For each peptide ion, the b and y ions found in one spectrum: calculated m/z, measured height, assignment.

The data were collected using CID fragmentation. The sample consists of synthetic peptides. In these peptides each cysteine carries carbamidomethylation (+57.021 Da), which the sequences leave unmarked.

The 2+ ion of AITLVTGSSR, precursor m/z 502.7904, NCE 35
175.119 6 y1
185.128 18 b2
262.151 13 y2
286.176 18 b3
303.664 2 y6 2+
349.183 21 y3
360.206 2 y7 2+
399.260 36 b4
406.204 100 y4
410.730 47 y8 2+
467.272 9 y9 2+
507.252 4 y5
599.376 80 b6
606.321 73 y6
656.398 13 b7
719.405 22 y7
743.430 12 b8
820.452 78 y8
830.462 4 b9

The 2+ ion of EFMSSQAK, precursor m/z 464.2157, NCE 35
147.113 8 y1
218.150 12 y2
277.118 8 b2
326.160 37 y6 2+
346.208 17 y3
408.159 3 b3
433.241 58 y4
520.273 100 y5
651.313 23 y6

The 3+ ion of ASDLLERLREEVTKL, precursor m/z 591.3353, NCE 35
230.660 1 y4 2+
274.103 9 b3
359.703 8 y6 2+
387.187 8 b4
393.211 2 b7 2+
437.753 2 y7 2+
449.753 1 b8 2+
494.295 5 y8 2+
500.271 52 b5
527.804 8 b9 2+
572.346 30 y9 2+
629.314 5 b6
636.867 45 y10 2+
656.846 5 b11 2+
693.409 66 y11 2+
706.381 2 b12 2+
718.398 2 y6
749.951 54 y12 2+
785.415 6 b7
807.465 100 y13 2+
850.981 15 y14 2+
874.499 6 y7
898.499 5 b8
987.583 2 y8

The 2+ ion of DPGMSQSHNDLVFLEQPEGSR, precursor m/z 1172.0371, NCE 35
545.268 8 y5
637.841 1 y11 2+
673.326 7 y6
703.272 1 b7
714.814 2 b13 2+
802.369 5 y7
840.331 2 b8
864.421 2 y15 2+
899.907 1 b16 2+
915.453 5 y8
928.450 1 y16 2+
954.373 5 b9
971.966 1 y17 2+
1012.955 2 b18 2+
1037.487 3 y18 2+
1041.465 2 b19 2+
1062.521 16 y9
1065.997 10 y19 2+
1069.400 5 b10
1084.981 2 b20 2+
1114.524 100 y20 2+
1161.590 3 y10
1182.484 1 b11
1274.674 5 y11
1281.553 5 b12
1389.701 3 y12
1428.621 4 b13
1503.744 3 y13
1541.705 3 b14
1640.803 2 y14
1670.748 2 b15
1727.835 2 y15
1798.807 2 b16

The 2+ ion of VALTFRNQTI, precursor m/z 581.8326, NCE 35
171.113 4 b2
233.150 15 y2
284.197 8 b3
361.208 3 y3
385.245 12 b4
401.732 3 b7 2+
440.238 4 y7 2+
465.761 11 b8 2+
475.251 14 y4
496.780 58 y8 2+
516.285 100 b9 2+
532.313 12 b5
631.352 18 y5
688.414 14 b6
778.421 31 y6
802.457 5 b7
879.468 39 y7
930.516 27 b8
992.552 15 y8
1031.563 5 b9
1063.589 3 y9

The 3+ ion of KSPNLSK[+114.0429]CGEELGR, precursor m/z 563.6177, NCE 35
175.119 1 y1
216.134 7 b2
232.140 9 y2
270.661 1 b5 2+
330.669 1 y6 2+
345.224 14 y3
410.685 13 y7 2+
427.230 3 b4
435.246 5 b7 2+
474.267 25 y4
515.261 9 b8 2+
531.753 18 y8 2+
540.314 20 b5
543.772 4 b9 2+
575.269 21 y9 2+
603.310 14 y5
608.293 7 b10 2+
627.346 8 b6
631.812 10 y10 2+
660.331 46 y6
672.814 6 b11 2+
688.833 7 y11 2+
729.356 16 b12 2+
737.359 100 y12 2+
757.867 2 b13 2+
780.875 42 y13 2+
820.362 35 y7
869.484 4 b7
1062.500 2 y8
1149.532 4 y9
1262.616 1 y10

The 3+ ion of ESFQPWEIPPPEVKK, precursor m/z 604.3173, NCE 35
349.216 1 y6 2+
397.742 12 y7 2+
454.284 2 y8 2+
518.805 2 y9 2+
589.262 1 b5
660.372 100 y11 2+
724.401 5 y12 2+
794.477 3 y7
797.935 3 y13 2+

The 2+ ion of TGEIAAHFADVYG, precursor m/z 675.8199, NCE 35
239.103 25 y2
288.119 2 b3
338.171 3 y3
401.203 2 b4
453.198 2 y4
472.240 2 b5
507.238 7 b10 2+
524.235 3 y5
543.277 6 b6
556.772 54 b11 2+
596.785 2 y11 2+
638.304 77 b12 2+
808.362 2 y7
827.405 2 b8
879.400 3 y8
898.442 11 b9
950.437 4 y9
1013.469 17 b10
1063.521 2 y10
1112.537 100 b11

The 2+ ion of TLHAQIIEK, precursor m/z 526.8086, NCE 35
215.139 1 b2
276.155 2 y2
352.198 7 b3
389.239 2 y3
419.743 100 y7 2+
423.235 2 b4
476.285 3 y8 2+
502.324 1 y4
551.294 1 b5
630.382 5 y5
664.378 2 b6
701.419 19 y6
777.462 4 b7
838.478 13 y7
906.504 4 b8

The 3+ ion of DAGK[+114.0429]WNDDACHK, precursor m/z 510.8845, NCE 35
187.071 9 b2
243.619 1 b4 2+
244.093 1 b3
258.123 7 y4 2+
284.172 3 y2
315.637 8 y5 2+
373.150 3 y6 2+
430.172 16 y7 2+
444.202 5 y3
451.194 3 b7 2+
486.231 29 b4
515.240 4 y4
523.211 20 y8 2+
630.266 8 y5
644.280 17 y9 2+
672.310 100 b5
692.770 3 b11 2+
708.310 12 y11 2+
745.293 6 y6
859.336 2 y7
901.380 2 b7
1016.407 1 b8
1045.416 1 y8

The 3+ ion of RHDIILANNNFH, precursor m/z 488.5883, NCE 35
156.077 2 y1
205.101 3 b3 2+
261.643 15 b4 2+
266.119 1 y4 2+
294.167 2 b2
303.145 6 y2
318.185 66 b5 2+
323.141 16 y5 2+
358.659 31 y6 2+
374.727 100 b6 2+
409.194 15 b3
410.245 98 b7 2+
415.201 56 y7 2+
417.188 14 y3
467.267 37 b8 2+
471.743 38 y8 2+
522.278 65 b4
524.288 22 b9 2+
528.285 3 y9 2+
531.231 21 y4
581.310 8 b10 2+
635.362 93 b5
645.274 83 y5
654.328 14 y11 2+
654.844 8 b11 2+
716.311 68 y6
748.446 23 b6
819.484 8 b7
829.395 36 y7
942.479 3 y8

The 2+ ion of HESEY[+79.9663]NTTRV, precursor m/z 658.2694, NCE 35
267.109 38 b2
274.187 2 y2
354.141 3 b3
375.235 4 y3
476.283 4 y4
483.183 5 b4
525.219 1 y8 2+
589.740 3 y9 2+
590.326 19 y5
599.730 40 b9 2+
726.213 3 b5
833.355 15 y6
840.256 4 b6
941.304 2 b7
962.398 12 y7
1042.351 2 b8
1049.430 100 y8
1178.473 9 y9

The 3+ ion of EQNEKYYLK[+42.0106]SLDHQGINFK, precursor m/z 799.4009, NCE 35
258.108 13 b2
289.668 3 y5 2+
294.181 18 y2
315.148 3 b5 2+
372.151 6 b3
396.680 2 b6 2+
408.224 37 y3
422.227 21 y7 2+
478.211 8 b7 2+
479.741 17 y8 2+
501.194 13 b4
521.308 8 y4
534.753 3 b8 2+
536.283 13 y9 2+
578.330 53 y5
579.799 61 y10 2+
619.806 13 b9 2+
629.289 14 b5
663.322 17 b10 2+
664.852 35 y11 2+
706.388 61 y6
721.394 28 y12 2+
777.378 30 b12 2+
792.352 4 b6
802.925 13 y13 2+
843.447 48 y7
845.907 22 b13 2+
884.457 65 y14 2+
909.936 21 b14 2+
938.447 30 b15 2+
948.504 100 y15 2+
955.416 17 b7
958.474 74 y8
994.989 56 b16 2+
1013.026 19 y16 2+
1052.011 29 b17 2+
1068.500 27 b8
1070.047 46 y17 2+
1071.558 19 y9
1125.545 58 b18 2+
1134.076 16 y18 2+
1158.590 58 y10
1238.605 7 b9
1325.637 4 b10
1328.696 9 y11
1438.721 6 b11
1553.748 7 b12
1690.807 1 b13